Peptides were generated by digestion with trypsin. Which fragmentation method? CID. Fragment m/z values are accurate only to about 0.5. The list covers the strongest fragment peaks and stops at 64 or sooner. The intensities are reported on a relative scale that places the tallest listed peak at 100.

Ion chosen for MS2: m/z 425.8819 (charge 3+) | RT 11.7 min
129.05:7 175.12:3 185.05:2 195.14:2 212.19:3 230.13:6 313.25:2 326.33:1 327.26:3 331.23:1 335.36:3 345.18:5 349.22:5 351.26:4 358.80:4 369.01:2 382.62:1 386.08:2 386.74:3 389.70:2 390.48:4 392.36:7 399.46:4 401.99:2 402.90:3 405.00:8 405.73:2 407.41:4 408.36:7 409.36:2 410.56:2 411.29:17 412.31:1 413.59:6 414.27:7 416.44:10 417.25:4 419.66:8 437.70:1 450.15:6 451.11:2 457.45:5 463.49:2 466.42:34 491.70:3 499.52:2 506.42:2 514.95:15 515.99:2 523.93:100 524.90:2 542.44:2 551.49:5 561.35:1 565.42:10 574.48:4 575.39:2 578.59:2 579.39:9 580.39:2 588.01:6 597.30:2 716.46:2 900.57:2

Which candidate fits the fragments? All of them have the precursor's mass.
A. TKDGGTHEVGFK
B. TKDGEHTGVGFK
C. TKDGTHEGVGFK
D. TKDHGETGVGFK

Option: A; peptide: TKDGGTHEVGFK. Ion matches (b and y): 18 for A, 13 for B, 14 for C and 12 for D.

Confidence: high
Peaks accounted for:
212.19: b2-18
327.26: b3-18
345.18: b3
349.22: b7^2
351.26: y3
358.80: y6^2
450.15: y4
451.11: y4 M+1
466.42: y9^2
491.70: b10^2
514.95: y10-18^2
523.93: y10^2
565.42: b11^2
579.39: y5
580.39: y5 M+1
588.01: y11^2
716.46: y6